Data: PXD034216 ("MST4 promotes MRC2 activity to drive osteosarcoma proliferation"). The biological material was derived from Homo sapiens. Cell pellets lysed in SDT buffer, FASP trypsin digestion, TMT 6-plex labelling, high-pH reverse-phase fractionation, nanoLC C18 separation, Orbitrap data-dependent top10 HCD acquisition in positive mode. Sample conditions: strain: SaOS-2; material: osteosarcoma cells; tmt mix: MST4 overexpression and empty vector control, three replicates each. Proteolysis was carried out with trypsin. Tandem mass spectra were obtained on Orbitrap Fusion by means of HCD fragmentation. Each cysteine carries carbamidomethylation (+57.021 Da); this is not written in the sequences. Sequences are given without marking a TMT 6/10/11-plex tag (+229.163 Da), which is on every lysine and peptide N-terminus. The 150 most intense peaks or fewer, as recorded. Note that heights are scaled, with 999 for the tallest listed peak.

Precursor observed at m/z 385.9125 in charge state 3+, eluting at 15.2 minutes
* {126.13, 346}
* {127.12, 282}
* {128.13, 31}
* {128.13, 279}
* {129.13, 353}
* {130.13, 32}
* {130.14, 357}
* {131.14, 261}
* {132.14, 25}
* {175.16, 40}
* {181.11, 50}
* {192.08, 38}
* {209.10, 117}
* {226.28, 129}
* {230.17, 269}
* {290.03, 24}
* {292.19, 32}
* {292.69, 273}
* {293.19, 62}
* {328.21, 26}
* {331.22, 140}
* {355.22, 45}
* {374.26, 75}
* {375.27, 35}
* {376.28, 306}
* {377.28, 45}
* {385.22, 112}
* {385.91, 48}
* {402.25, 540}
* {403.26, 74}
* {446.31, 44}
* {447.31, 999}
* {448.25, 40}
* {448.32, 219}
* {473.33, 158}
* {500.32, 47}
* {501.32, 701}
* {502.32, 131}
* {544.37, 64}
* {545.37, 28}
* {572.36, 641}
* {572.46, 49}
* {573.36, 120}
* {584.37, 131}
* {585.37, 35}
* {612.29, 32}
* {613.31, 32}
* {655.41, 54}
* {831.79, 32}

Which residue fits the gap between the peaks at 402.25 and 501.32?
Gap: 99.07 | Match: valine (V) | Residue mass: 99.07

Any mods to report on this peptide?
No, none to report.

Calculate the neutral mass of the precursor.
By the relation M = (m/z − 1.00728) × 3, M is 1154.716 Da.

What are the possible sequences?
- TAVAHAK (99%)

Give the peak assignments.
y1 376.28
y2 447.31
y3 584.37
y3++ 292.69
y4 655.41
y4++ 328.21
b1 331.22
b2 402.25
b3 501.32
b4 572.36
b5++ 355.22
a2 374.26
a3 473.33
a4 544.37
precursor+++ 385.91
int. AH-CO 181.11
int. AH 209.10
cleaved tag 230.17
reporter 126.13
reporter 127.12
reporter 128.13
reporter 128.13
reporter 129.13
reporter 130.13
reporter 130.14
reporter 131.14
reporter isotope 132.14
y3++ isotope 293.19
y1 isotope 377.28
b2 isotope 403.26
y2 isotope 448.32
b3 isotope 502.32
a4 isotope 545.37
b4 isotope 573.36
y3 isotope 585.37

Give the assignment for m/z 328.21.
At m/z 328.21 the ion is y4++, which denotes the last 4 residues (AHAK), charge 2+.

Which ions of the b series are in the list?
b1, b2, b3, b4 and b5.

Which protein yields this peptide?
Large ribosomal subunit protein uL22m (MRPL22, Q9NWU5), residues 185 to 191.

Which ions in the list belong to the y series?
y1, y2, y3 and y4.